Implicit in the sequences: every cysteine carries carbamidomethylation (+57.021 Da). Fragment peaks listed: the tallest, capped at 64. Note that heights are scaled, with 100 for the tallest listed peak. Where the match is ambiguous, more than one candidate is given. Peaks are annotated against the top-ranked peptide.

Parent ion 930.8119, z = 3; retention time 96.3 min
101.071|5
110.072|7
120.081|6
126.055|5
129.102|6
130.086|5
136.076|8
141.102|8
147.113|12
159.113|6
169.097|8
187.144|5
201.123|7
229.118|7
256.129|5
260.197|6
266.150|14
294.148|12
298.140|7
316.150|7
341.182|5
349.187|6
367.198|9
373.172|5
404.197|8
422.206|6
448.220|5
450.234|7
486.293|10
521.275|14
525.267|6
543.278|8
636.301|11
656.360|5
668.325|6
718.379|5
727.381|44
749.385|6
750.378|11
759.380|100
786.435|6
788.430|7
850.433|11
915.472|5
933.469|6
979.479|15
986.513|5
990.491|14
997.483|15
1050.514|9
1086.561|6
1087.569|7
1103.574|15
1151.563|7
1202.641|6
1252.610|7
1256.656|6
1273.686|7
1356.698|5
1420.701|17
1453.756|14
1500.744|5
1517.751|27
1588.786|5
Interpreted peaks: y1 +K at 147.113, y2 +M[Oxidation] at 294.148, y3 +Q at 422.206, y4 +V at 521.275, y5 +D at 636.301, y6 +L at 749.385, y7 +T at 850.433, y8 +E at 979.479, y9 +A at 1050.514, y10 +T at 1151.563, y11 +T at 1252.610, y13 +PA at 1420.701, y14 +P at 1517.751, y14^2+ at 759.380, y15 +A at 1588.786, b2 +ID at 229.118, b3 +S at 316.150, b6 +VAG at 543.278, b7 +I at 656.360, b9 +NY at 933.469, b10 +G at 990.491, b11 +L at 1103.574, b12 +V at 1202.641, b13 +A at 1273.686, y1-H2O at 129.102, y1-NH3 at 130.086, y3-H2O at 404.197, y7-CH4SO at 786.435, y9-CH4SO at 986.513, y10-CH4SO at 1087.569, y13-CH4SO at 1356.698, y14-CH4SO at 1453.756, y14-CH4SO^2+ at 727.381, y14-H2O^2+ at 750.378, b3-H2O at 298.140, b6-H2O at 525.267, b13-NH3 at 1256.656, a2 at 201.123, internal-AP-CO at 141.102, internal-AP at 169.097, internal-APP at 266.150, internal-PPAT at 367.198, internal-DSVA at 373.172, internal-GINY at 448.220, imm(Q) at 101.071, imm(Y) at 136.076
Top candidate: IDSVAGINYGLVAPPATTAETLDVQM[Oxidation]K [99%]
PTMs: oxidation on M26
Formula: C122H200N30O42S
Calculated monoisotopic mass: 2789.4157 Da
Precursor mass error: -0.7 ppm
Share of listed intensity explained: 82%
Source protein: Bactericidal permeability-increasing protein (BPI, P17213)
Residues: 230-256
Organism: Homo sapiens
Order taken from the database: I1-D2, V4-G6, N8-Y9, P15-A16

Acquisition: Sample: Homo sapiens. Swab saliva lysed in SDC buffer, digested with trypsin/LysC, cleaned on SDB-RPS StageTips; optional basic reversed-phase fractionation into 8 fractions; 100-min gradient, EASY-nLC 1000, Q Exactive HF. The sample: material: saliva; clinical group: healthy; fraction: 1. Digestion of the proteins employed trypsin. Fragmentation: HCD.